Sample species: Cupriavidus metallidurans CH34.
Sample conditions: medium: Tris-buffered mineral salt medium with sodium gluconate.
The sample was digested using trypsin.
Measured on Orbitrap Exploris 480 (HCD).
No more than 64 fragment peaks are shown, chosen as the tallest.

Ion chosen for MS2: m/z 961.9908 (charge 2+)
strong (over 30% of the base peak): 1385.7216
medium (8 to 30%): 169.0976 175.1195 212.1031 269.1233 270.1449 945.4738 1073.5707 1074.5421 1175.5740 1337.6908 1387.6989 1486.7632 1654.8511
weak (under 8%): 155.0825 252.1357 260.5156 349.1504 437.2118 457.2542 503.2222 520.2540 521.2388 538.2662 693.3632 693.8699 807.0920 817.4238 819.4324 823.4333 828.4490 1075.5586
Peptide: GPNPATPLTEQSNAAWLR (99%)
Modified residues: none
Chemical formula: C84H131N25O27
Calculated monoisotopic mass: 1921.9646 Da
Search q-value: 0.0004
Taxon: Cupriavidus metallidurans
Precursor neutral mass: 1921.967 Da
Peptide ends: one end was not made by the enzyme
Peak assignments:
* 155.08 = b2
* 169.10 = internal PA
* 175.12 = y1
* 212.10 = internal PN
* 252.14 = internal PAT-H2O
* 269.12 = b3
* 270.14 = internal PAT
* 349.15 = b4-NH3
* 437.21 = b5
* 457.25 = y3-NH3
* 520.25 = b6-H2O
* 521.24 = b6-NH3
* 538.27 = b6
* 693.36 = y12++
* 693.87 = y12++ isotope
* 817.42 = y7
* 819.43 = y15-NH3++
* 945.47 = y8
* 1074.54 = y9
* 1175.57 = y10
* 1385.72 = y12
* 1486.76 = y13
* 1654.85 = y15